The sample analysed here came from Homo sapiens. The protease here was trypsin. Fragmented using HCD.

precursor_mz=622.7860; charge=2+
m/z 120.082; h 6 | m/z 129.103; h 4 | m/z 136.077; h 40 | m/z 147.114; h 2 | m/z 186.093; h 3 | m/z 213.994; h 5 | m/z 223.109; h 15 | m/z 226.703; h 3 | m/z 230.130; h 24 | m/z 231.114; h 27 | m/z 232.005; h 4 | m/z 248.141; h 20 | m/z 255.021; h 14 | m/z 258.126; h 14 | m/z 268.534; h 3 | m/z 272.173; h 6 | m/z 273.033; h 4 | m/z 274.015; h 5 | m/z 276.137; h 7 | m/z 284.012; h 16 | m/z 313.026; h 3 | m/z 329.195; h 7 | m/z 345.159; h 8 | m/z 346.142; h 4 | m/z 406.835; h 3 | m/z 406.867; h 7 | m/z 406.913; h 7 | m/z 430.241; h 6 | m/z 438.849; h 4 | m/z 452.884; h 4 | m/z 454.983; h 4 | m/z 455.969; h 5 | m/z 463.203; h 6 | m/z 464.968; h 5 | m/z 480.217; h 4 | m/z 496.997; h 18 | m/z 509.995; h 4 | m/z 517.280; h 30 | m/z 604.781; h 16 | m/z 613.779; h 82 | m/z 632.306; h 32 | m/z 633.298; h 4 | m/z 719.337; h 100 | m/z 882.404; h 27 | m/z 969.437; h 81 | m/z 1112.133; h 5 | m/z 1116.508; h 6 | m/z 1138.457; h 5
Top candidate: QFSYSDSTGPR (0.99)
Mods: none
Calculated monoisotopic mass: 1243.5469 Da
Error: +8.4 ppm
Bonds covered: 9 of 10
Protein match: Zinc finger and SCAN domain-containing protein 30 (ZSCAN30, Q86W11)
Location: 53-63
Taxon: Homo sapiens
Order not shown by the fragments: P10-R11
Marked peaks:
- F immonium, 120.082
- Y immonium, 136.077
- a2, 248.141
- b2-18, 258.126
- y2, 272.173
- b2, 276.137
- y3, 329.195
- b3-18, 345.159
- b3-17, 346.142
- y4, 430.241
- y5, 517.280
- parent-18(2+), 613.779
- y6, 632.306
- y7, 719.337
- y8, 882.404
- y9, 969.437
- y10, 1116.508